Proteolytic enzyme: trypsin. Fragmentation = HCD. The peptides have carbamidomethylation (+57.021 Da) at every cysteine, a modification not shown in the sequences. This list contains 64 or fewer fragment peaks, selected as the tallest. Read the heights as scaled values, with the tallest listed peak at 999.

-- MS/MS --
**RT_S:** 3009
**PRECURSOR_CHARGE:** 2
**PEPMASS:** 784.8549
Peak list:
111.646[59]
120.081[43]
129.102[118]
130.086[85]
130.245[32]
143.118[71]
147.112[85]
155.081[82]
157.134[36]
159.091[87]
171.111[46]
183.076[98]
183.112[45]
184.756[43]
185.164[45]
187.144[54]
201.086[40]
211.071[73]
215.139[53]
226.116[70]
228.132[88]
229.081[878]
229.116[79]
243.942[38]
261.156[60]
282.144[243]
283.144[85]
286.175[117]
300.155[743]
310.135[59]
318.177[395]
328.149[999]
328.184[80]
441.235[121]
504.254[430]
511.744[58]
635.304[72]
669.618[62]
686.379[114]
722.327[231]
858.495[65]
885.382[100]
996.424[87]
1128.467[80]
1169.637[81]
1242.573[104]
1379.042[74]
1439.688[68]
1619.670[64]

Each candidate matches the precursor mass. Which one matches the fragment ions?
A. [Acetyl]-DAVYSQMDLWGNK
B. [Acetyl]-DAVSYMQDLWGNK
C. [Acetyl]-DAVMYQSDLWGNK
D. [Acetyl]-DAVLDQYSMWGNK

D.

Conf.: 0.99
Fragment assignments: 328.149 b3, 229.081 b2, 300.155 a3, 504.254 y4, 318.177 y3, 722.327 y6, 441.235 b4, 129.102 y1-H2O, 885.382 y7, 996.424 y8-NH3, 159.091 imm W, 130.086 y1-NH3, 147.112 y1, 1128.467 y9, 328.184 int. VLD, 229.116 int. LD, 211.071 b2-H2O, 635.304 y5, 143.118 int. AV-CO, 261.156 y2, 310.135 b3-H2O, 171.111 int. AV, 201.086 a2